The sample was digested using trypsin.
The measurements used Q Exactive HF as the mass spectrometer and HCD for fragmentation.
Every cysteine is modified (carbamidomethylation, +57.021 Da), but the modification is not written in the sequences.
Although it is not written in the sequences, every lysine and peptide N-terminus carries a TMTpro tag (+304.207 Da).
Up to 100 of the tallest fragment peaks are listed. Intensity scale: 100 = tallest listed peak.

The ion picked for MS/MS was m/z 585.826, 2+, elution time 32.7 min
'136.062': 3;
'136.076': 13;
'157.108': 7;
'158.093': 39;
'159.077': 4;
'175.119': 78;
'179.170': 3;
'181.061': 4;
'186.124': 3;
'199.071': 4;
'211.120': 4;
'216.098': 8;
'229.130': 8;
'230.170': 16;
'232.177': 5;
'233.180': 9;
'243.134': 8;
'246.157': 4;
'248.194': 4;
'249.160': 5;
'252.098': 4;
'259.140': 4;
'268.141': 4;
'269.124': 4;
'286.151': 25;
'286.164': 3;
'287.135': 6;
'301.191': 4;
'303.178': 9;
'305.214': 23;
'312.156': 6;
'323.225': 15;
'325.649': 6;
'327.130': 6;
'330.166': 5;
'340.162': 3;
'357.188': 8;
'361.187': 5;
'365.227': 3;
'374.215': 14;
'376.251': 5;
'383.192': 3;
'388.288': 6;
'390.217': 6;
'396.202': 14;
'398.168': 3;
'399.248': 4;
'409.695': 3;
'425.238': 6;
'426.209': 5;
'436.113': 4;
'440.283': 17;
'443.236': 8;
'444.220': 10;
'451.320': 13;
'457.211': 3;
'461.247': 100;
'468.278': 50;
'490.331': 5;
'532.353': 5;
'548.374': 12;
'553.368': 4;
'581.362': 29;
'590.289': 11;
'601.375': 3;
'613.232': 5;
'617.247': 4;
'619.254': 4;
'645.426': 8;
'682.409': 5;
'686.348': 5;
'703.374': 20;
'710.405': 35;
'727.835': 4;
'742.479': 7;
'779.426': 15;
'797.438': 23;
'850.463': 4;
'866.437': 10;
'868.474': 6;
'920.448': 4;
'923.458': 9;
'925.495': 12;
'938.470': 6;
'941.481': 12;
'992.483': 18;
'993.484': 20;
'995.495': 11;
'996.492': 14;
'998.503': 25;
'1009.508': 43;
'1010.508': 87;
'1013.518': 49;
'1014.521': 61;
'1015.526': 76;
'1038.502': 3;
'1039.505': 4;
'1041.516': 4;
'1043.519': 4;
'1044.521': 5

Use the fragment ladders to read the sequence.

Charge 2+ and m/z 585.826 put the neutral mass of the precursor at 1169.637 Da.

Starting from water plus a proton (19.018), the y series reads from the C-terminus:
y1 175.119: +156.101 = R
y2 246.157: +71.038 = A
y3 303.178: +57.021 = G
y4 374.215: +71.037 = A
y5 461.247: +87.032 = S
y6 590.289: +129.042 = E
y7 703.374: +113.085 = L/I
End of the y ladder to MH+: 467.27 = Y with the terminal +304.21

b series from the N-terminal end, starting value H+ (1.007):
b1 468.278: +467.271 = Y with the terminal +304.21
b2 581.362: +113.084 = L/I
b3 710.405: +129.043 = E
b4 797.438: +87.033 = S
b5 868.474: +71.036 = A
b6 925.495: +57.021 = G
Remaining mass between the last b ion and MH+ - H2O: 227.14 = tentatively A + R, or L/I + N, or Q + V, order unknown

The matched peptide reads YIESAGAR and has a calculated mass of 1169.637 Da. The masses do not tell L from I, so that choice is not read from the ladders.

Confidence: 99%
Fragment annotation:
mz,ion
136.076,Y immonium
157.108,y1-H2O
158.093,y1-NH3
159.077,SA internal
175.119,y1
216.098,SAG internal
229.130,y2-NH3
243.134,IE internal
246.157,y2
286.151,y3-NH3
287.135,y6-NH3²⁺
303.178,y3
305.214,intact tag
312.156,IES-H2O internal
330.166,IES internal
357.188,y4-NH3
374.215,y4
440.283,a1
443.236,y5-H2O
444.220,y5-NH3
461.247,y5
468.278,b1
553.368,a2
581.362,b2
590.289,y6
682.409,a3
686.348,y7-NH3
703.374,y7
710.405,b3
779.426,b4-H2O
797.438,b4
850.463,b5-H2O
868.474,b5
925.495,b6